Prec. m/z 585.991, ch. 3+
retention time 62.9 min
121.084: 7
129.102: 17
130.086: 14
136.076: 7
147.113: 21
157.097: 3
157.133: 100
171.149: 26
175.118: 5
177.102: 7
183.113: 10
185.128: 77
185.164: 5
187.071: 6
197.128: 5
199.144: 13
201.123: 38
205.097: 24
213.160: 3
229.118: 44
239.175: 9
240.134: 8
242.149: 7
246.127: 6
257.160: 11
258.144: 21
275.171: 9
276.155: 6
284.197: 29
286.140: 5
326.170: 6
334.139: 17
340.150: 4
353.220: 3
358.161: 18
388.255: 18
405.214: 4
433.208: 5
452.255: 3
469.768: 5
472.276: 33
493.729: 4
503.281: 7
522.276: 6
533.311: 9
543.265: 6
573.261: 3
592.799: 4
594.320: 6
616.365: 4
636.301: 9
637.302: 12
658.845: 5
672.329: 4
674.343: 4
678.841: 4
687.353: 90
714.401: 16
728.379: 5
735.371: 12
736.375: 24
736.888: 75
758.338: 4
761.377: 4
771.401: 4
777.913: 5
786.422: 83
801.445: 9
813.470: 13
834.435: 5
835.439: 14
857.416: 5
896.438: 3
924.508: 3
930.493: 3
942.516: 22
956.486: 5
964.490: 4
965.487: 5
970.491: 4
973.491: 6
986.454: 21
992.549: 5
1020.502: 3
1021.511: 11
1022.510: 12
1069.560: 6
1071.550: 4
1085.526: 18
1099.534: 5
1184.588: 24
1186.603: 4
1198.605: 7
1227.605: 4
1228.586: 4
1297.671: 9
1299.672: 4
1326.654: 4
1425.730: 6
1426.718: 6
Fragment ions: 129.102 -> y1-H2O, 130.086 -> y1-NH3, 147.113 -> y1, 157.097 -> int(VG), 157.133 -> a2, 171.149 -> int(VV-CO), 185.128 -> b2, 185.164 -> int(IV-CO), 187.071 -> int(GE), 199.144 -> int(VV), 213.160 -> int(IV), 242.149 -> int(LQ), 257.160 -> y2-H2O, 258.144 -> y2-NH3, 275.171 -> y2, 284.197 -> b3, 286.140 -> int(VGE), 388.255 -> y3, 503.281 -> y4, 594.320 -> y11²⁺, 616.365 -> y5, 658.845 -> y12²⁺, 678.841 -> y13-NH3²⁺, 687.353 -> y13²⁺, 728.379 -> y14-NH3²⁺, 736.888 -> y14²⁺, 777.913 -> y15-NH3²⁺, 786.422 -> y15²⁺, 801.445 -> y8, 930.493 -> y9, 1069.560 -> b11
Rank 1: AIVVGERTEGGALDLQK
Reliability: very high
Intensity explained: 52% | Backbone bonds with an ion: 13 of 16
Looks chimeric with: VEEVELPVEK (2+, m/z 585.82): 229.118 -> b2, 276.155 -> y2, 358.161 -> b3, 472.276 -> y4, 714.401 -> y6, 813.470 -> y7, 942.516 -> y8, 1071.550 -> y9

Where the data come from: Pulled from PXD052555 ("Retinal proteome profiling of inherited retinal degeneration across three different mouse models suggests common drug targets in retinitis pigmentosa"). Biological source: Mus musculus. Peptides were generated by digestion with trypsin. Instrument: Q Exactive (fragmentation by HCD).